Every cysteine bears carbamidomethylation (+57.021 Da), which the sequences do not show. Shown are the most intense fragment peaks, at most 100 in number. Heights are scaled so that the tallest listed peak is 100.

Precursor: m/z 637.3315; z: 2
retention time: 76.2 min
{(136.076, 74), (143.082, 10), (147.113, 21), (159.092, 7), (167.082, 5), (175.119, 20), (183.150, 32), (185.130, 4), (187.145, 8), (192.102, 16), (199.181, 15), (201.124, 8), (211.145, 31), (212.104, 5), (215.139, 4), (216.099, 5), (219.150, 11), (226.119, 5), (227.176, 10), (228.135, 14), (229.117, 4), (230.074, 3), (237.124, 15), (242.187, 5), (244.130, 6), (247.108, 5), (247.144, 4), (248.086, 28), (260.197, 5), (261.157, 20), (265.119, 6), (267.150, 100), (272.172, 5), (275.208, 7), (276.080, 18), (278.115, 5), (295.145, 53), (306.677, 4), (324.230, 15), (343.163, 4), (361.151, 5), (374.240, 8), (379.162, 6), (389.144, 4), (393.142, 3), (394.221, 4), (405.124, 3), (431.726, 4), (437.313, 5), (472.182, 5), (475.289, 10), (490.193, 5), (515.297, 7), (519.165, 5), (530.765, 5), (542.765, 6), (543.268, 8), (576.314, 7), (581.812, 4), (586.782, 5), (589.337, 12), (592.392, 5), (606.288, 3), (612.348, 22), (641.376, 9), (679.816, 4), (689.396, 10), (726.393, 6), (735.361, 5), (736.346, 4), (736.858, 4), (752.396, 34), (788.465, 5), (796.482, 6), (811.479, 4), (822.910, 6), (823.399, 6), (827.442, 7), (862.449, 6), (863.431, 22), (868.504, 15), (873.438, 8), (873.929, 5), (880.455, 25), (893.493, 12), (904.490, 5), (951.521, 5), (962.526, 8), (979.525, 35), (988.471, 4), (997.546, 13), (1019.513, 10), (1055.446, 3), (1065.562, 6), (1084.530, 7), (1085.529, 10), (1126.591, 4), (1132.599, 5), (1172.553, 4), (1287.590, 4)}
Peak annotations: 147.113 -> y1, 261.157 -> y2, 374.240 -> y3, 475.289 -> y4, 589.337 -> y5, 752.396 -> y6, 880.455 -> y7, 979.525 -> y8, 1126.591 -> y9, 295.145 -> b2, 244.130 -> y2-NH3, 862.449 -> y7-H2O, 863.431 -> y7-NH3, 431.726 -> y7-H2O²⁺, 267.150 -> a2, 187.145 -> int TL-CO, 215.139 -> int TL, 216.099 -> int NT, 219.150 -> int FV-CO, 228.135 -> int VQ, 247.144 -> int FV, 278.115 -> int YN, 361.151 -> int YNT-H2O, 379.162 -> int YNT, 136.076 -> Imm-Y
Best match: FFVQYNTLNK (secure)
Modifications: none
Chemical formula: C61H88N14O16
Calculated monoisotopic mass: 1272.6503 Da
Intensity explained: 45%
Bonds covered: 9 of 9
Order taken from the database: none
Likely also present: IPIILADSPCTNPPKDR, 3+, precursor 636.34. Ions: 175.119 -> y1, 211.145 -> b2, 324.230 -> b3, 437.313 -> b4, 515.297 -> y4, 612.348 -> y5, 726.393 -> y6, 827.442 -> y7, 1084.530 -> y9

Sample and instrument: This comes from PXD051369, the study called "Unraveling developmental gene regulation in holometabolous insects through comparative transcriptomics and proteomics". Organism of origin: Bombyx mori. The protease used was trypsin. Note that the data were acquired on Orbitrap Exploris 480 with HCD fragmentation.